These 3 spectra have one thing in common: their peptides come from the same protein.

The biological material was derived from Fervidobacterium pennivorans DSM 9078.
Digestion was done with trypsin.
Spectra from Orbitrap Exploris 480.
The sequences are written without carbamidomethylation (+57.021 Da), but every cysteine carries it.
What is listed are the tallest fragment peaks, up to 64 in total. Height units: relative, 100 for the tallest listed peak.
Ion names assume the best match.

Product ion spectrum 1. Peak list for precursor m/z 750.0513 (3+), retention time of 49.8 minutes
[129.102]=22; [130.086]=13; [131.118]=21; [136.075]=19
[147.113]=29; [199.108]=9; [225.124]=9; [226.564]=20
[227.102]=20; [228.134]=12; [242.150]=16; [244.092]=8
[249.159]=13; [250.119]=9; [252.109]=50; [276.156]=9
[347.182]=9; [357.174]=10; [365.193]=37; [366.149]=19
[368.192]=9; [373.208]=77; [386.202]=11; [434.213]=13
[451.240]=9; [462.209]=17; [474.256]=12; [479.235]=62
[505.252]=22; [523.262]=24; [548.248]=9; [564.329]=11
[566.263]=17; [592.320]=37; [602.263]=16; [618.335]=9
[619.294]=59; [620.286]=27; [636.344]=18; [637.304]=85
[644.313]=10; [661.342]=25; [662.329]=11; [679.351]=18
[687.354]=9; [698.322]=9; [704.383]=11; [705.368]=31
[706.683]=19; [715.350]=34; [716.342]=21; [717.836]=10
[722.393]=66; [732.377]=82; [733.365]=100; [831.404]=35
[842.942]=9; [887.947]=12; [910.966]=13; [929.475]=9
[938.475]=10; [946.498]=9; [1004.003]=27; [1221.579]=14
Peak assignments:
m/z 147.113: y1 +K
m/z 276.156: y2 +E
m/z 373.208: y3 +P
m/z 474.256: y4 +T
m/z 910.966: y15++
m/z 946.498: y16++ +A
m/z 1004.003: y17++ +D
m/z 242.150: b2 +IQ
m/z 357.174: b3 +D
m/z 717.836: b12++
m/z 831.404: b14++ +IN
m/z 887.947: b15++ +I
m/z 938.475: b16++ +T
m/z 129.102: y1-H2O
m/z 130.086: y1-NH3
m/z 225.124: b2-NH3
m/z 548.248: b5-NH3
m/z 929.475: b16-H2O++
Candidate peptides:
1. IQDAHECIRPVDINITPEK, 99%

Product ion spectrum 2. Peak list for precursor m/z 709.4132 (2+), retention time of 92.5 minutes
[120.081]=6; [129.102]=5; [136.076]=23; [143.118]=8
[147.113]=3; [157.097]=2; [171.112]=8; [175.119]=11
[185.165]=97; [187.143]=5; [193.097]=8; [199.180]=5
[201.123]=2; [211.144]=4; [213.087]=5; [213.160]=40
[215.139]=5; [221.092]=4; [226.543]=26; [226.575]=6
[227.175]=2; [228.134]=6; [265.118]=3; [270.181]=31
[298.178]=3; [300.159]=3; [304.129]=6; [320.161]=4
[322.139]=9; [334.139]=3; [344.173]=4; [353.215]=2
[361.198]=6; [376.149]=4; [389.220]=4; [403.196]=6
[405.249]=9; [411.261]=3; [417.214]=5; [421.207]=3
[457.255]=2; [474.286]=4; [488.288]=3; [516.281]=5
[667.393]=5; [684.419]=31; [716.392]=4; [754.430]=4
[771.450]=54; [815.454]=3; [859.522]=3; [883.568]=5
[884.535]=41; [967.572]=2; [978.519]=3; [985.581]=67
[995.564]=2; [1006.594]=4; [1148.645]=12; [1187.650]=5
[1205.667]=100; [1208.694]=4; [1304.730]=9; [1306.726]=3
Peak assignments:
m/z 175.119: y1 +R
m/z 361.198: y2 +W
m/z 474.286: y3 +L
m/z 684.419: y5 +PL
m/z 771.450: y6 +S
m/z 884.535: y7 +I
m/z 985.581: y8 +T
m/z 1148.645: y9 +Y
m/z 1205.667: y10 +G
m/z 1304.730: y11 +V
m/z 213.160: b2 +IV
m/z 270.181: b3 +G
m/z 344.173: y2-NH3
m/z 457.255: y3-NH3
m/z 667.393: y5-NH3
m/z 754.430: y6-NH3
m/z 967.572: y8-H2O
m/z 1187.650: y10-H2O
m/z 516.281: b5-H2O
m/z 716.392: b7-H2O
m/z 185.165: a2
m/z 129.102: internal VG-CO
m/z 157.097: internal VG
m/z 187.143: internal TI-CO
m/z 193.097: internal GY-CO
m/z 199.180: internal LL-CO
m/z 201.123: internal IS
m/z 211.144: internal PL
m/z 215.139: internal TI
m/z 221.092: internal GY
m/z 227.175: internal LL
m/z 265.118: internal YT
m/z 298.178: internal ISP
m/z 304.129: internal GYT-H2O
m/z 320.161: internal VGY
m/z 322.139: internal GYT
m/z 411.261: internal ISPL
m/z 421.207: internal VGYT
m/z 136.076: imm. Y
Candidate peptides:
1. IVGYTISPLLWR, 99%

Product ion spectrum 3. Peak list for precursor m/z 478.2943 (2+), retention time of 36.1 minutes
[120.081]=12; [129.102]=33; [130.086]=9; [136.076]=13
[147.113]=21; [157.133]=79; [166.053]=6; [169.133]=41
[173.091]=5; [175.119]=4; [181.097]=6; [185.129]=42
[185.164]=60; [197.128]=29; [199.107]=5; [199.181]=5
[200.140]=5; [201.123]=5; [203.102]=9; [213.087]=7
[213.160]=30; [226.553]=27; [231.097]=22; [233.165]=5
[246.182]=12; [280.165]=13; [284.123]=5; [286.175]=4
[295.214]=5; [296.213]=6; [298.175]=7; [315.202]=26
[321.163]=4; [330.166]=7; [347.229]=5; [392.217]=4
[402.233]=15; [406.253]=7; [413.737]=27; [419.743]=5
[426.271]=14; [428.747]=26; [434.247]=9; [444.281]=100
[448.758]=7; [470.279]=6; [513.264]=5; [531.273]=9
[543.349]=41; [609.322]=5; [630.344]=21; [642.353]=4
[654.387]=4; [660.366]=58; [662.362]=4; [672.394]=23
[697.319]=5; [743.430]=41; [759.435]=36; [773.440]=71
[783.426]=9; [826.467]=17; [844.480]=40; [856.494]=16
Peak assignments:
m/z 147.113: y1 +K
m/z 315.202: y3 +PA
m/z 402.233: y4 +S
m/z 531.273: y5 +E
m/z 630.344: y6 +V
m/z 743.430: y7 +I
m/z 213.160: b2 +VI
m/z 129.102: y1-H2O
m/z 130.086: y1-NH3
m/z 200.140: y2-H2O
m/z 201.123: y2-NH3
m/z 298.175: y3-NH3
m/z 513.264: y5-H2O
m/z 185.164: a2
Candidate peptides:
1. VIIVESPAK, 99%
Probably co-isolated: LATEVPTVK (2+, m/z 479.28): b2 185.129, y2 246.182, b3 286.175, y3 347.229, y4 444.281, y5 543.349, y6 672.394, y7 773.440, y8 844.480

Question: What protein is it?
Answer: DNA topoisomerase 1 (topA, H9UCV5).

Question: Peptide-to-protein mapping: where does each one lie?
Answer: VIIVESPAK (38-46), IVGYTISPLLWR (174-185), IQDAHECIRPVDINITPEK (369-387).

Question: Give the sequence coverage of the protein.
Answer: In residues: 40 of 706, or 6%.